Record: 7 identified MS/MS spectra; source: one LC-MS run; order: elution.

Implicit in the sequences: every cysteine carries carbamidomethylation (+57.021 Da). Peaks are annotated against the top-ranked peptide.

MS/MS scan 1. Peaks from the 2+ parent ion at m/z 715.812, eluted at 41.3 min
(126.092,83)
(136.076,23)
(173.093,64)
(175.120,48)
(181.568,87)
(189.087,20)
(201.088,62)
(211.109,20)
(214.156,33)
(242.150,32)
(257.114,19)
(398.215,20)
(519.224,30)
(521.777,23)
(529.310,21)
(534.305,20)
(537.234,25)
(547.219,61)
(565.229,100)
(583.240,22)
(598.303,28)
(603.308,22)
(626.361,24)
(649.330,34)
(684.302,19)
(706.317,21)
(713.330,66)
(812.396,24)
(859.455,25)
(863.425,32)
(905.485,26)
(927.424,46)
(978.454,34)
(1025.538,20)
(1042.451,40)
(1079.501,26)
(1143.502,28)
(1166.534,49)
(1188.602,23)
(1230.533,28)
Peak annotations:
136.076  immonium Y
173.093  a2
175.120  y1
201.088  b2
534.305  y4-CH4SO
598.303  y4
649.330  y5-CH4SO
713.330  y5
812.396  y6
863.425  y7-CH4SO
927.424  y7
978.454  y8-CH4SO
1042.451  y8
1079.501  y9-CH4SO
1143.502  y9
1166.534  y10-CH4SO
1230.533  y10
Candidates:
#1 AESTDDVDYIM[Oxidation]R - very strong
Calculated mass: 1429.6031 Da; Intensity explained: 46%

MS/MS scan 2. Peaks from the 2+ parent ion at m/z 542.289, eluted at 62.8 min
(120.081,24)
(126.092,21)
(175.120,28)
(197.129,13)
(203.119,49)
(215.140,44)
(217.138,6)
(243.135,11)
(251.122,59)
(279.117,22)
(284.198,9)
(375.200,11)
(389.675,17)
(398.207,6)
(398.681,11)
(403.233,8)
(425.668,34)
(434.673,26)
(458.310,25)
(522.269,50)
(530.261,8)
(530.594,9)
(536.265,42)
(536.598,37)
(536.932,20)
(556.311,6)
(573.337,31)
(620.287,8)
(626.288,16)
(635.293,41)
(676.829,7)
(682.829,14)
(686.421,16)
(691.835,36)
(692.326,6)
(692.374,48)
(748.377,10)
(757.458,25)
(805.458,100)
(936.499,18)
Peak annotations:
120.081  immonium F
126.092  immonium K(ac)-NH3
175.120  y1
251.122  a2
279.117  b2
375.200  y3
403.233  y6^2
522.269  y4
692.374  y5
805.458  y6
936.499  y7
Candidates:
#1 FMLK[Acetyl]FAER - very strong
Calculated mass: 1082.5583 Da; Intensity explained: 40%

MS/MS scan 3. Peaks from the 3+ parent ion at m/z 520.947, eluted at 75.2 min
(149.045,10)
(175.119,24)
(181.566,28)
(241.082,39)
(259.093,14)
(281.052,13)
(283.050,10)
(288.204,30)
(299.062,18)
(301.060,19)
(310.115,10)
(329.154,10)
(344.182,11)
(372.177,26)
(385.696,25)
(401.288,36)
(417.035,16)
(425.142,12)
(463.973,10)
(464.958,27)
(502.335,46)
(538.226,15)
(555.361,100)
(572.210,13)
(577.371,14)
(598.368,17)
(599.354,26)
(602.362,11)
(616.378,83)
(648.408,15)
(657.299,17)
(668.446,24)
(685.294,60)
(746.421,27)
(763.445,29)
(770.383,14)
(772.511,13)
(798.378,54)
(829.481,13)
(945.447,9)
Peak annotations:
175.119  y1
288.204  y2
310.115  int. DGH
401.288  y3
425.142  int. DGHD
502.335  y4
538.226  b5
598.368  y5-H2O
599.354  y5-NH3
616.378  y5
657.299  a6
685.294  b6
746.421  y6-NH3
763.445  y6
770.383  a7
798.378  b7
945.447  b8
Candidates:
#1 LDGHDFLFNTIIR - very strong
Calculated mass: 1559.8096 Da; Intensity explained: 51%

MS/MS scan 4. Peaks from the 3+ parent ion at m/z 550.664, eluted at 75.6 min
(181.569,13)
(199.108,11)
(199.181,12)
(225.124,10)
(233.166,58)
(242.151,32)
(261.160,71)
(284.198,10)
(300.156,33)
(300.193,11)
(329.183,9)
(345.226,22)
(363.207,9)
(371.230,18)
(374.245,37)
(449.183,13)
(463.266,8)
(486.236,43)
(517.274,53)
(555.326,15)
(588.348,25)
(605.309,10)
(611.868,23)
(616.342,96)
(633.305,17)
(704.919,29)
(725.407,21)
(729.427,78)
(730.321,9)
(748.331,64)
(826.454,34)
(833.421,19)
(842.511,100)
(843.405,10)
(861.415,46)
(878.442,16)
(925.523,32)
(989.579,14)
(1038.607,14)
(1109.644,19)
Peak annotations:
225.124  b2-NH3
242.151  b2
284.198  int. VIA
300.193  int. SVI
329.183  b3
363.207  y7^2
371.230  int. SVIA
463.266  y9^2
555.326  y11^2
588.348  y6
611.868  y12^2
704.919  y14^2
725.407  y7
729.427  b15-H2O^2
826.454  y8
925.523  y9
1038.607  y10
1109.644  y11
Candidates:
#1 AK[Acetyl]SVIAIVTHGVLSGR - very strong
Calculated mass: 1648.9624 Da; Intensity explained: 34%

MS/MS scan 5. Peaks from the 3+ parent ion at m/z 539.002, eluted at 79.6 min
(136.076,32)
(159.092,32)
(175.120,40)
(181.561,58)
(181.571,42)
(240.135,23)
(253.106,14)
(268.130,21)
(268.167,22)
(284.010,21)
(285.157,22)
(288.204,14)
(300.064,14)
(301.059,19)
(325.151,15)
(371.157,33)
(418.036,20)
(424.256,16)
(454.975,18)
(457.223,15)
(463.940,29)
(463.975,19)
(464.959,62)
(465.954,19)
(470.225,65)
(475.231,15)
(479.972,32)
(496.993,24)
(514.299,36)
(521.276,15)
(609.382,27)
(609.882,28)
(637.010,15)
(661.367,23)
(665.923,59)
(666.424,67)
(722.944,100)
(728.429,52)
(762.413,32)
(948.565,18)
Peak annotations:
175.120  y1
268.130  b2-NH3
285.157  b2
288.204  y2
609.382  y10^2
609.882  y10^2 iso1
665.923  y11^2
666.424  y11^2 iso1
722.944  y12^2
948.565  y8
Candidates:
#1 K[Acetyl]NIIRPGVLFFIR - very strong
Calculated mass: 1613.9770 Da; Intensity explained: 32%

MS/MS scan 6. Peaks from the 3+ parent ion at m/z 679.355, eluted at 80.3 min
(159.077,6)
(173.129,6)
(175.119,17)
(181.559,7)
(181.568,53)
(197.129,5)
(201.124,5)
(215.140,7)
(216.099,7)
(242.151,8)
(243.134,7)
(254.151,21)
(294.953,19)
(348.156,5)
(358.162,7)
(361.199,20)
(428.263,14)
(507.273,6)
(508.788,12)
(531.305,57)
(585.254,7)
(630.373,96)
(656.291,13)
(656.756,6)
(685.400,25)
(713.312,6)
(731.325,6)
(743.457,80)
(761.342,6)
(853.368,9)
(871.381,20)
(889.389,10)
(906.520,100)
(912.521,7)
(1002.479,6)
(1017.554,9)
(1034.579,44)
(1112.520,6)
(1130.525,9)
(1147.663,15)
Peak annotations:
159.077  b2
173.129  int. SL-CO
175.119  y1
201.124  int. SL
215.140  int. LE-CO
216.099  int. SQ
242.151  int. QL
243.134  int. LE
254.151  b3-H2O
358.162  int. LED
361.199  y2
531.305  y3
630.373  y4
656.291  b7-H2O
743.457  y5
871.381  b9-H2O
889.389  b9
906.520  y6
1002.479  b10
1017.554  y7-NH3
1034.579  y7
1112.520  b11-H2O
1130.525  b11
1147.663  y8
Candidates:
#1 ASLEDGTSQLQYLVK[Acetyl]WR - very strong
Calculated mass: 2035.0375 Da; Intensity explained: 75%

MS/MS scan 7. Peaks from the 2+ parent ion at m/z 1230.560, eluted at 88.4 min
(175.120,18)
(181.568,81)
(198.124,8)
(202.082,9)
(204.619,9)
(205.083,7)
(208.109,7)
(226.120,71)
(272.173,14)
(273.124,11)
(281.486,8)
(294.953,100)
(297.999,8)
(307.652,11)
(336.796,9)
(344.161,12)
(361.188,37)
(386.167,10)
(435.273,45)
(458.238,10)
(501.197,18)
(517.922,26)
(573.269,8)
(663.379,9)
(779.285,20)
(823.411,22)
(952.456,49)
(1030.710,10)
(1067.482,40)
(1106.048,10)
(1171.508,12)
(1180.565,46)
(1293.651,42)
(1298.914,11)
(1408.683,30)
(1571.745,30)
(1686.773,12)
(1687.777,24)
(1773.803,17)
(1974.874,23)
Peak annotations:
175.120  y1
198.124  a3
202.082  int. SN
208.109  b3-H2O
226.120  b3
386.167  int. PSNS
435.273  y3
501.197  int. PSNSD
573.269  b6
663.379  y5
823.411  y6
952.456  y7
1067.482  y8
1180.565  y9
1293.651  y10
1408.683  y11
1571.745  y12
1686.773  y13
1687.777  y13 iso1
1773.803  y14
1974.874  y16
Candidates:
#1 GPAYPSNSDYDIIDECLDLFR - very strong
Calculated mass: 2459.0951 Da; Intensity explained: 57%

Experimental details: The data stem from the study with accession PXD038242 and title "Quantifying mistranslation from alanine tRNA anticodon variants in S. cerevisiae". Origin (species): Saccharomyces cerevisiae. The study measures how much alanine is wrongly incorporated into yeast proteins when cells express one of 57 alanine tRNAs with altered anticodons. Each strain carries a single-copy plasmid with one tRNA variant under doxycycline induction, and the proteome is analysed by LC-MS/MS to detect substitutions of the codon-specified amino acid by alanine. Sample conditions: material: cells; medium: medium lacking leucine and uracil. The peptides result from digestion with trypsin. The mass spectrometer used was Orbitrap Eclipse, with HCD as the fragmentation method.